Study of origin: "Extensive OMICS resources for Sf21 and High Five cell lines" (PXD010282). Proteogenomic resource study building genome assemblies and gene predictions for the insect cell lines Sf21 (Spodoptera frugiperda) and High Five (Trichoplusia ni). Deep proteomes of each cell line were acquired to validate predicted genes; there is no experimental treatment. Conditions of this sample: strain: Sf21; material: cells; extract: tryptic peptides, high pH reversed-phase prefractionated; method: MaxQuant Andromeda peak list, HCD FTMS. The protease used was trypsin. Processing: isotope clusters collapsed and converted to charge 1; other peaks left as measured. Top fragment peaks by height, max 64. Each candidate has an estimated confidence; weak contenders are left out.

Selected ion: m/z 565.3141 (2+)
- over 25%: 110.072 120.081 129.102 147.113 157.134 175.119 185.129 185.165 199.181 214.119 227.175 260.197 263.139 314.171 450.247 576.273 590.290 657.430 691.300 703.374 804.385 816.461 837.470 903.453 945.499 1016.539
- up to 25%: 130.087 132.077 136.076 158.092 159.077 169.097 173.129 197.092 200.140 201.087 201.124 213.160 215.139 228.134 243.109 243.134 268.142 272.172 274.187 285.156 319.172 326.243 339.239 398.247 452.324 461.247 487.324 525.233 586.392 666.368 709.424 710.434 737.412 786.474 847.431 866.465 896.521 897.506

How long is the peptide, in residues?
A total of 10 residues.

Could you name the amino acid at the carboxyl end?
That is arginine (R).

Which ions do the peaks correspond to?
{"y1-NH3+": 158.09, "y1+": 175.12, "a2+": 199.18, "b2+": 227.18, "y3+": 319.17, "b3+": 326.24, "y5+": 576.27, "y6+": 691.30, "y7+": 804.39, "y8+": 903.45, "y9+": 1016.54}

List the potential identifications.
ILVIDQESGR (99%)